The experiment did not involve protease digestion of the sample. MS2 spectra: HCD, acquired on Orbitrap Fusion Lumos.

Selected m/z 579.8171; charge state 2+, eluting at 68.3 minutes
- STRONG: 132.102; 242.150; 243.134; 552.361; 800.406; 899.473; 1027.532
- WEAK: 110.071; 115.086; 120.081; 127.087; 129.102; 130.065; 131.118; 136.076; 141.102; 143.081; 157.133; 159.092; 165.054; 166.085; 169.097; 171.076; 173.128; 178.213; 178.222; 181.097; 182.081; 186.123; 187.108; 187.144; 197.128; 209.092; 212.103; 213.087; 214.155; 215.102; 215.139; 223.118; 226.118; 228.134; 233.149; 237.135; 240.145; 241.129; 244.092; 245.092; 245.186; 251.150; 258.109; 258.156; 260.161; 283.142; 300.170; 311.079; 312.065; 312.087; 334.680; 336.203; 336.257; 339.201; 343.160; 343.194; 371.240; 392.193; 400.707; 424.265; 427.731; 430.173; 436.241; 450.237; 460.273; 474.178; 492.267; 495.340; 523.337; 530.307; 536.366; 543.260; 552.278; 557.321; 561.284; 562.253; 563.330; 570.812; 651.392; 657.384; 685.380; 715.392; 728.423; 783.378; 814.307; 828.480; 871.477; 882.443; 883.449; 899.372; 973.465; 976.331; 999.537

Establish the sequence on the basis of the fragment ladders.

Taking the precursor at m/z 579.8171 with its charge of 2+, we get a neutral mass of 1157.620 Da.

Series: b; read from: N-terminus; start: a proton (1.007):
b2 258.156: +257.149 = tentatively E + K, or R + T, order unknown
b3 371.240: +113.084 = L/I
b4 557.321: +186.081 = W
b5 685.380: +128.059 = Q
b6 800.406: +115.026 = D
b7 899.473: +99.067 = V
b8 1027.532: +128.059 = Q
From the end of the b ladder to the whole peptide (MH+, less water): 113.08 = L/I

From these steps alone: <gap 257.149>LWQDVQL. Read L as L or I.

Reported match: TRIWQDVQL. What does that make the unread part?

257.149 Da is TR, whose residues add up to 257.149.
The whole peptide comes to 1157.619 Da, against 1157.620 measured.

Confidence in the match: confident, 99%
Peaks accounted for: 800.406 b6; 899.473 b7; 242.150 y2-H2O; 243.134 y2-NH3; 1027.532 b8; 132.102 y1; 400.707 b6++; 685.380 b5; 557.321 b4; 260.161 y2; 187.108 int. DV-CO; 450.237 b7++; 258.156 b2; 159.092 imm W; 228.134 int. VQ; 241.129 b2-NH3; 783.378 b6-NH3; 371.240 b3; 657.384 a5; 999.537 a8; 871.477 a7; 244.092 int. QD; 392.193 b6-NH3++; 343.160 int. QDV; 240.145 b2-H2O; 570.812 precursor-H2O++; 343.194 b5++; 334.680 b5-NH3++; 430.173 int. WQD; 882.443 b7-NH3; 215.102 int. DV; 543.260 int. IWQD; 300.170 int. IW